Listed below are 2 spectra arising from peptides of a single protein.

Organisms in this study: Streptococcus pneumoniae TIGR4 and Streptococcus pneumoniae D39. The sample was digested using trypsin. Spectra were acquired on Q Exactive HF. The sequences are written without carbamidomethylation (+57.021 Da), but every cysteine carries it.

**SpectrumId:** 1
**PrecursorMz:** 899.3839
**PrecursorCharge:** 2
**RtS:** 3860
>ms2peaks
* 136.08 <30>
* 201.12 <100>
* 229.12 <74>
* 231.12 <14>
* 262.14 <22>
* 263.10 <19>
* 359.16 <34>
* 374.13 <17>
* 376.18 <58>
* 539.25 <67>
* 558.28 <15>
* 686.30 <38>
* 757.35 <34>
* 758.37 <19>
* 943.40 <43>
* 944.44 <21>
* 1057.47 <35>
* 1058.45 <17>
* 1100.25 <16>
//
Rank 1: VEFDSYNGEAFYNDK
Confidence in the match: 0.99
Peak assignments: 262.14: y2 | 539.25: y4 | 686.30: y5 | 757.35: y6 | 943.40: y8 | 1057.47: y9 | 229.12: b2 | 376.18: b3 | 359.16: y3-NH3 | 201.12: a2 | 263.10: int. FD | 136.08: immonium Y

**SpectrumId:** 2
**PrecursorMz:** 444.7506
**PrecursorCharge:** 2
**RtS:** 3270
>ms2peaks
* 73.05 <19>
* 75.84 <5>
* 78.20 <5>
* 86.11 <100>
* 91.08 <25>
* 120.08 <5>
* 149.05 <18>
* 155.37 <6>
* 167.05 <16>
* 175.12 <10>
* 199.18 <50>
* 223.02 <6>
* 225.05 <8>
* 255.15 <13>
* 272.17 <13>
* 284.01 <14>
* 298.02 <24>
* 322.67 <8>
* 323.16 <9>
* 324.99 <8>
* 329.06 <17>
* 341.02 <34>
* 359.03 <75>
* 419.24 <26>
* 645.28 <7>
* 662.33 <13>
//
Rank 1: LIQDFPR
Confidence in the match: 0.98
Peak assignments: 175.12: y1 | 272.17: y2 | 419.24: y3 | 662.33: y5 | 255.15: y2-NH3 | 322.67: y5-H2O++ | 199.18: a2 | 120.08: immonium F

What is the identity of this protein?
Arginine--tRNA ligase (argS, Q04I94, Streptococcus pneumoniae).

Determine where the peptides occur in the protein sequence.
VEFDSYNGEAFYNDK (248-262), LIQDFPR (487-493).

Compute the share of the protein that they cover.
4%, that is 22 of 563 residues.